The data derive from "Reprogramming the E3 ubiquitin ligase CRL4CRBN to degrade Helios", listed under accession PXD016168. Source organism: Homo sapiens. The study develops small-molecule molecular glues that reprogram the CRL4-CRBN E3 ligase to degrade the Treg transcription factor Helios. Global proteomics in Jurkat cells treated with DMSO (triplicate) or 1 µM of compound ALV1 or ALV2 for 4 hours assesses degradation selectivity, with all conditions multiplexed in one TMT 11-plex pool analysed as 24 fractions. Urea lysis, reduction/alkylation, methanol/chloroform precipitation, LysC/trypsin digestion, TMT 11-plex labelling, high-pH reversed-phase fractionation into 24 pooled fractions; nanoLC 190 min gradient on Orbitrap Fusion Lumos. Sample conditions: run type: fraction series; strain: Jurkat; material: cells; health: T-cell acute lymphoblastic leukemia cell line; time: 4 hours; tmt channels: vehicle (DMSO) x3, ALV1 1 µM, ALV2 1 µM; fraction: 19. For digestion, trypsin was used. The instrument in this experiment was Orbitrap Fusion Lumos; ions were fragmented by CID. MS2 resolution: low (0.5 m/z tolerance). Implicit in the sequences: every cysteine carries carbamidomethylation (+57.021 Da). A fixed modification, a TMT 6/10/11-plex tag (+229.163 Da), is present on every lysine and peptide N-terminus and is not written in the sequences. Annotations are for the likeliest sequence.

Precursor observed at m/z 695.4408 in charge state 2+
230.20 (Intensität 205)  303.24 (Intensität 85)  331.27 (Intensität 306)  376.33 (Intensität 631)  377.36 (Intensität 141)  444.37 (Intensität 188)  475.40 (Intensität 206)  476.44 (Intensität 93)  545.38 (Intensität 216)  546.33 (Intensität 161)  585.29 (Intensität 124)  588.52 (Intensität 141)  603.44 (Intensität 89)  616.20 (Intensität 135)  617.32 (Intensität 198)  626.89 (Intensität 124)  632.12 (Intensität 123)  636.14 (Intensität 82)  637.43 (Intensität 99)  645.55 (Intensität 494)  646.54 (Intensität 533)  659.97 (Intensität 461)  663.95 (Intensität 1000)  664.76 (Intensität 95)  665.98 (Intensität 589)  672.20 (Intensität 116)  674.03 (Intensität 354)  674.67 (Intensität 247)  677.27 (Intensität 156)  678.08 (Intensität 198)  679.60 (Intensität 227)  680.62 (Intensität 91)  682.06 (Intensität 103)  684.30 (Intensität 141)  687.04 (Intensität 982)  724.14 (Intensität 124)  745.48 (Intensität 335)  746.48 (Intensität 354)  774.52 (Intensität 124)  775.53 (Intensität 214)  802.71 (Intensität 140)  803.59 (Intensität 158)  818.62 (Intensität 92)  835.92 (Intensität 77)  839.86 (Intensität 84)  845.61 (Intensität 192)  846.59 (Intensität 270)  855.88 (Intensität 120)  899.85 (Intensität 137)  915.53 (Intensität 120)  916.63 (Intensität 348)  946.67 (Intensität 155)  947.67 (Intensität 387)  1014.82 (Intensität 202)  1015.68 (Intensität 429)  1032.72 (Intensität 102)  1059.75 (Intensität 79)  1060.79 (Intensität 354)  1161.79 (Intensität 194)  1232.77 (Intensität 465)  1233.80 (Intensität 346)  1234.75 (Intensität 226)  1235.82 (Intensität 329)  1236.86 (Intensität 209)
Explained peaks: 376.33 -> y1 +K, 475.40 -> y2 +V, 588.52 -> y3 +L, 645.55 -> y4 +G, 774.52 -> y5 +E, 845.61 -> y6 +A, 946.67 -> y7 +T, 1059.75 -> y8 +L, 331.27 -> b1 +T, 444.37 -> b2 +L, 545.38 -> b3 +T, 745.48 -> b5 +AE, 915.53 -> b7 +GL, 303.24 -> a1, 377.36 -> y1 13C
Best match: TLTAEGLVK
ID confidence: 99%
Could also be: nothing close
Monoisotopic mass: 1388.8645 Da
Precursor error: +1.9 ppm
Explained intensity: 22%
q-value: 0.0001
Protein match: Zinc finger and BTB domain-containing protein 40 (ZBTB40, Q9NUA8)
Taxon: Homo sapiens
Measured neutral mass: 1388.867 Da
Order not shown by the fragments: none